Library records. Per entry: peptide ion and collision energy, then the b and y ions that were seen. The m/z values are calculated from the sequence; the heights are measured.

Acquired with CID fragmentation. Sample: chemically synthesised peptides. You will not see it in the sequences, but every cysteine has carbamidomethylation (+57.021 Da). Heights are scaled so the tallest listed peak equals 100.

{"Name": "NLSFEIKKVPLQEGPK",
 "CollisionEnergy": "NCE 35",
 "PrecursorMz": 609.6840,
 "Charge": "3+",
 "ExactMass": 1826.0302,
 "mz_values": [800.459,768.425,530.313,384.716,756.943,832.456,228.134,591.277,683.409,558.288,857.001,301.187,434.250,671.372,867.493,1059.620,498.298,562.345,618.887,763.932,792.443,960.551,995.588,315.166,704.361],
 "intensity_values": [100,60,18,15,15,12,8,8,8,6,6,5,5,5,5,5,3,3,3,3,3,3,3,2,2],
 "ion": ["y14^2","y7","b9^2","y7^2","y13^2","b7","b2","b5","y12^2","y5","y15^2","y3","y8^2","y6","y8","b9","y9^2","y10^2","y11^2","b13^2","b14^2","b8","y9","b3","b6"]}

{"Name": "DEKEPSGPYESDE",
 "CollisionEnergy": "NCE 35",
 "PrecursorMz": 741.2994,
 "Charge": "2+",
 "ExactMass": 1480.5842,
 "mz_values": [980.384,502.214,619.265,686.299,1109.427,796.300,683.786,1132.479,667.773,373.172,1003.437,1237.522,610.259,350.119,1219.511,245.077,599.267,642.225,883.332,263.087,479.162,566.743,840.373,1334.538,372.164],
 "intensity_values": [100,70,45,33,32,29,28,26,24,16,16,16,13,10,10,9,9,9,9,6,6,6,5,4,1],
 "ion": ["y9","b4","y11^2","b6","y10","y7","y12^2","b10","b12^2","b3","b9","y11","b11^2","y3","b11","b2","b5","y5","y8","y2","y4","b10^2","b8","b12","b7^2"]}

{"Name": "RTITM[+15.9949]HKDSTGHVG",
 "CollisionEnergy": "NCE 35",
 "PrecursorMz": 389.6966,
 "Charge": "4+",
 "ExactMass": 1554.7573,
 "mz_values": [461.226,369.188,469.228,371.240,333.840,312.167,494.249,378.695,362.850,500.256,542.746,433.543,175.108,442.742,470.236,557.268,310.165,313.154,472.288,362.166,543.772,593.269,622.806,258.156,400.698,415.540,672.295,279.138,396.533,594.296,619.323],
 "intensity_values": [100,66,24,23,19,15,15,14,11,10,10,9,6,6,6,6,5,5,5,4,4,4,4,3,3,3,3,1,1,1,1],
 "ion": ["b12^3","y4","y9^2","b3","b8^3","y3","b13^3","b6^2","b9^3","b8^2","y10^2","y12^3","y2","b7^2","y5","y6","b5^2","y9^3","b4","y10^3","b9^2","y11^2","b11^2","b2","y8^2","b11^3","y7","y6^2","b10^3","b10^2","b5"]}

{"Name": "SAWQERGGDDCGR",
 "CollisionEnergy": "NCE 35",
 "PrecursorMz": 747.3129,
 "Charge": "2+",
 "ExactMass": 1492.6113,
 "mz_values": [1102.455,392.171,987.428,507.198,736.268,446.688,660.257,668.278,758.358,1319.507,679.246,345.156,473.214,575.239,602.257,622.225,703.797,815.379,872.401,892.369,1262.485,511.209],
 "intensity_values": [100,83,72,47,16,15,8,7,7,5,3,2,2,2,2,2,2,2,2,2,2,1],
 "ion": ["b10","y3","b9","y4","y7","y8^2","b12^2","y11^2","b6","b12","y6","b3","b4","y10^2","b5","y5","y12^2","b7","b8","y8","b11","y9^2"]}

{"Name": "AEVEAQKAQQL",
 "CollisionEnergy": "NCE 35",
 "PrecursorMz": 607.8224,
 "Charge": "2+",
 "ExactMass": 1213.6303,
 "mz_values": [542.275,955.484,507.783,587.351,628.294,786.447,827.426,715.410,915.489,260.160,756.389,500.235,429.198,300.155,478.246,201.087,459.256,388.219,1014.558,393.727,1083.543,414.217,458.248,572.304],
 "intensity_values": [100,79,44,35,34,34,31,28,25,24,22,21,19,18,18,14,12,10,8,2,2,1,1,1],
 "ion": ["b10^2","b9","y9^2","y5","b6","y7","b8","y6","y8","y2","b7","b5","b4","b3","b9^2","b2","y4","y3","y9","y7^2","b10","b8^2","y8^2","y10^2"]}

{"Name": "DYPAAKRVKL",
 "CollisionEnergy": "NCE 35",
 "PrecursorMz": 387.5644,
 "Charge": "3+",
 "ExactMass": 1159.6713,
 "mz_values": [441.798,279.098,376.150,359.265,515.366,322.234,393.271,523.329],
 "intensity_values": [100,6,6,3,3,1,1,1],
 "ion": ["y8^2","b2","b3","y3","y4","y5^2","y7^2","y9^2"]}

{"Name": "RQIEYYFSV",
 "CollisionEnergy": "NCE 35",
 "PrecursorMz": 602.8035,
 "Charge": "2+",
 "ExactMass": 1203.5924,
 "mz_values": [544.264,1000.489,853.420,205.118,690.357,500.748,352.187,515.250,527.294,678.313,1087.521,398.251,427.214,807.356],
 "intensity_values": [100,56,36,22,22,21,13,13,9,7,7,6,5,3],
 "ion": ["b8^2","b7","b6","y2","b5","b7^2","y3","y4","b4","y5","b8","b3","b6^2","y6"]}

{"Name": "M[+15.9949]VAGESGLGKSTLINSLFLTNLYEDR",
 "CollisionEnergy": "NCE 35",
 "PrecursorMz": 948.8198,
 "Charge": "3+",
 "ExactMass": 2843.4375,
 "mz_values": [911.474,910.427,1170.579,1132.104,809.379,1171.124,582.252,1023.511,1018.540,1213.635,695.336,1075.562,419.188,968.016,837.940,781.398,1299.674,1335.670,1134.546,818.371,1360.714,1247.630,1283.663,737.882,1278.157,761.350,742.873,1370.695,1484.738,290.146,624.319,855.957,1127.608,799.415,906.481,1042.555,1099.097,1264.156,591.244,680.861,318.148,504.212,1033.498,1474.757,585.793,642.335,1235.645,1349.208,1674.873,567.777,648.266,685.851,1014.044,1597.822,405.193,517.253,1561.789],
 "intensity_values": [100,91,91,85,71,62,60,55,39,39,23,23,20,19,18,17,15,15,14,13,13,12,12,11,10,9,8,8,8,7,7,7,7,6,6,6,6,6,5,5,4,4,4,4,3,3,3,3,3,2,2,2,2,2,1,1,1],
 "ion": ["b18^2","y7","y9","b22^2","y6","y21^2","y4","y8","b20^2","b23^2","y5","b21^2","y3","b19^2","b17^2","b16^2","y24^2","b25^2","b12","b9","b14","b13","y10","b15^2","b24^2","b8","y12^2","y11","y12","y2","b13^2","y14^2","y20^2","y13^2","y15^2","y18^2","y19^2","y23^2","b6","b14^2","b3","b5","b11","b15","y9^2","y10^2","y22^2","y25^2","b17","b12^2","b7","y11^2","y17^2","y13","y6^2","b11^2","b16"]}

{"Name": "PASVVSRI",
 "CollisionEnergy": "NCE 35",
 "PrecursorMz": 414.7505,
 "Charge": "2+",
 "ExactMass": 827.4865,
 "mz_values": [660.404,474.303,169.097,349.203,375.235,573.372,731.441,355.198,256.129,454.266,237.655,288.203,697.399,541.298],
 "intensity_values": [100,55,34,31,22,19,17,14,13,6,4,4,3,1],
 "ion": ["y6","y4","b2","b7^2","y3","y5","y7","b4","b3","b5","y4^2","y2","b7","b6"]}